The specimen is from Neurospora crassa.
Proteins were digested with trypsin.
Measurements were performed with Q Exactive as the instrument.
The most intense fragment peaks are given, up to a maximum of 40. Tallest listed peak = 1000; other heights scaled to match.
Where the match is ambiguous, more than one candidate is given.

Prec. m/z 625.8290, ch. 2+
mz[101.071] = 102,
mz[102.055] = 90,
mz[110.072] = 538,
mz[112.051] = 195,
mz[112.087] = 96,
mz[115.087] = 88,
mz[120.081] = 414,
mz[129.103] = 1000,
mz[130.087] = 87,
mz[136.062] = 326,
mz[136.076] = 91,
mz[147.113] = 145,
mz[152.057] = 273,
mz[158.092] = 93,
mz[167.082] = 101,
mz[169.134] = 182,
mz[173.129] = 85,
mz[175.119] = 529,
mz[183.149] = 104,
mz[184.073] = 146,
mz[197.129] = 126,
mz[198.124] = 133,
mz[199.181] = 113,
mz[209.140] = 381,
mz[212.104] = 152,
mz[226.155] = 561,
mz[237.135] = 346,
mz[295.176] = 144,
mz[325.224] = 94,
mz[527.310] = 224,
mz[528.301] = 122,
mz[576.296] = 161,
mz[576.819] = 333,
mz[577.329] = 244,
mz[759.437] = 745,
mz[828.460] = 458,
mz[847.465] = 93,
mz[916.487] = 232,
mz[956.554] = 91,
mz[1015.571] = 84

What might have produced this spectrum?
VPKS[Phospho]PSSLSLR
Confidence: 99%

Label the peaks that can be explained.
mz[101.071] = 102 [none],
mz[102.055] = 90 [none],
mz[110.072] = 538 [none],
mz[112.051] = 195 [none],
mz[112.087] = 96 [imm. R-NH3],
mz[115.087] = 88 [none],
mz[120.081] = 414 [none],
mz[129.103] = 1000 [none],
mz[130.087] = 87 [none],
mz[136.062] = 326 [none],
mz[136.076] = 91 [none],
mz[147.113] = 145 [none],
mz[152.057] = 273 [none],
mz[158.092] = 93 [y1-NH3],
mz[167.082] = 101 [none],
mz[169.134] = 182 [a2],
mz[173.129] = 85 [none],
mz[175.119] = 529 [y1],
mz[183.149] = 104 [none],
mz[184.073] = 146 [none],
mz[197.129] = 126 [b2],
mz[198.124] = 133 [none],
mz[199.181] = 113 [none],
mz[209.140] = 381 [none],
mz[212.104] = 152 [none],
mz[226.155] = 561 [none],
mz[237.135] = 346 [none],
mz[295.176] = 144 [none],
mz[325.224] = 94 [b3],
mz[527.310] = 224 [y10-H3PO4 2+],
mz[528.301] = 122 [none],
mz[576.296] = 161 [y10 2+],
mz[576.819] = 333 [none],
mz[577.329] = 244 [none],
mz[759.437] = 745 [y7],
mz[828.460] = 458 [y8-H3PO4],
mz[847.465] = 93 [none],
mz[916.487] = 232 [none],
mz[956.554] = 91 [y9-H3PO4],
mz[1015.571] = 84 [none]

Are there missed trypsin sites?
1, on the C-terminal side of K3.

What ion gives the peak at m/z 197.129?
The ion b2 gives the peak at m/z 197.129; it corresponds to the first 2 residues (VP), charge 1+.